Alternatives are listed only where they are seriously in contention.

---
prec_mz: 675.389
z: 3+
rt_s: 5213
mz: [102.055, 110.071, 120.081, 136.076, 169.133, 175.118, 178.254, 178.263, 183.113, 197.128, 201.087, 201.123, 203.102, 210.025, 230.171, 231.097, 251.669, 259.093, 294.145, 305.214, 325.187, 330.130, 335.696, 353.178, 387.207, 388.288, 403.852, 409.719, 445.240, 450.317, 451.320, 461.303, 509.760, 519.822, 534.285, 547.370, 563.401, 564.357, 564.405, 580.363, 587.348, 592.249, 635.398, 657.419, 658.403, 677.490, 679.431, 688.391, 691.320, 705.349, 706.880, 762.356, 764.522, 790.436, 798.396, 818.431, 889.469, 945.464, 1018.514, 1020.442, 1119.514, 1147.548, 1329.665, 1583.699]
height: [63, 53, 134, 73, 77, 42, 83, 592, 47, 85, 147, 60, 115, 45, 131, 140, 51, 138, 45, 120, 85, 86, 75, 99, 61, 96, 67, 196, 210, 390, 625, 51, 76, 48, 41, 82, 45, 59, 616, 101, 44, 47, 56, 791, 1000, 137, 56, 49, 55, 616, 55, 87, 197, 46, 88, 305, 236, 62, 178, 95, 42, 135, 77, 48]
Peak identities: 451.32 (y1); 564.41 (y2); 705.35 (b4); 818.43 (b5); 889.47 (b6); 764.52 (y4); 1018.51 (b7); 677.49 (y3); 1147.55 (b8); 305.21 (whole tag); 330.13 (AEE internal); 1329.67 (b10-H2O); 102.06 (imm. E); 790.44 (a5); 534.29 (b2)
Rank 1: [+304.2071]-DNGNIAEELSILK[+304.2071]
Certainty: 0.99
Modified residues: a TMTpro tag on the N-terminus and a TMTpro tag on K13
Formula: C76[13C]14H152N18[15N]4O29
Monoisotopic mass: 2023.1447 Da
Matched intensity: 35%
Bonds covered: 10 of 12

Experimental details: Sample organism: Mus musculus. Experimental condition: material: heart. Digest: trypsin. Spectra from Orbitrap Fusion Lumos, fragmentation method HCD.